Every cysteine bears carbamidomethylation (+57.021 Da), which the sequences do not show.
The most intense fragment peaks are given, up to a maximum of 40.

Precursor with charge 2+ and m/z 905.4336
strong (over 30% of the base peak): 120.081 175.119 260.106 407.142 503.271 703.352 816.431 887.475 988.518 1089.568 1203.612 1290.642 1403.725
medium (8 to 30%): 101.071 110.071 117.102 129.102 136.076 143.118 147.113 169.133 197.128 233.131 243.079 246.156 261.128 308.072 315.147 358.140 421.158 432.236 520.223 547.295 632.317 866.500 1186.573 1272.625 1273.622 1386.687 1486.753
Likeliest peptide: VCM(+15.99)LSNTTAIAEAWAR (prob. 99%)
Molecular formula: C76H124N22O25S2
Error: -1.3 ppm
Explained intensity: 75%
Backbone bonds with an ion: 14 of 15
Order taken from the database: V1-C2
Marked peaks: 175.119 y1; 233.131 int M(+15.99)L-CO; 246.156 y2; 260.106 b2; 261.128 int M(+15.99)L; 308.072 int CM(+15.99); 407.142 b3; 421.158 int CM(+15.99)L; 432.236 y3; 503.271 y4; 520.223 b4; 632.317 y5; 703.352 y6; 816.431 y7; 887.475 y8; 988.518 y9; 1089.568 y10; 1186.573 y11-NH3; 1203.612 y11; 1272.625 y12-H2O; 1273.622 y12-NH3; 1290.642 y12; 1403.725 y13

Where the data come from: The specimen is from Homo sapiens. Chromosome-centric human proteome profiling (chromosomes 1, 8 and 20) of two hepatocellular carcinoma cell lines, MHCC97H and HCCLM3. Each cell line lysate was digested, fractionated into 24 reversed-phase fractions and analysed in two technical replicates. Fragmentation was done with HCD.